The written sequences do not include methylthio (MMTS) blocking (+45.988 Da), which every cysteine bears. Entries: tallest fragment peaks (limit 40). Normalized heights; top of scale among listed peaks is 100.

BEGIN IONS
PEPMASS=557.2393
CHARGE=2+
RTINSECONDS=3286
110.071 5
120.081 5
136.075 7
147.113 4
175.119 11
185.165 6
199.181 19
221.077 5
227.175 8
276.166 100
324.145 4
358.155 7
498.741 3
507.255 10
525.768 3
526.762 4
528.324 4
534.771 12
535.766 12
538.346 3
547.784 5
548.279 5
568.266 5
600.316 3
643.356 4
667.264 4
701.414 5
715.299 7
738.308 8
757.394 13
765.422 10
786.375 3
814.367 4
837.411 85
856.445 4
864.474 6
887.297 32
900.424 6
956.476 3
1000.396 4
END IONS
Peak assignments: y1 (175.119) | y5 (667.264) | y6 (738.308) | y7 (887.297) | b2 (227.175) | a2 (199.181)
Putative IDs:
#1 IICAQQCSR: high
Modified residues: only the fixed ones; Elemental formula: C42H76N14O13S4; Error: +3.7 ppm; Intensity explained: 18%; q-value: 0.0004; Protein: Receptor protein-tyrosine kinase (Egfr, A0ABK0LZB0); Organism: Rattus norvegicus; Order not shown by the fragments: Q5-S8

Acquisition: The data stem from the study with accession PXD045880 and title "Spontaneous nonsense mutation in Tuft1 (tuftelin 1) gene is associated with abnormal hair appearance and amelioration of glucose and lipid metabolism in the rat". The origin of the sample is Rattus norvegicus. Experimental condition: strain: BXH6 recombinant inbred; material: liver; genotype: wild type. Enzyme: trypsin. Mass spectrometer: Orbitrap Exploris 480. Fragmentation method: HCD.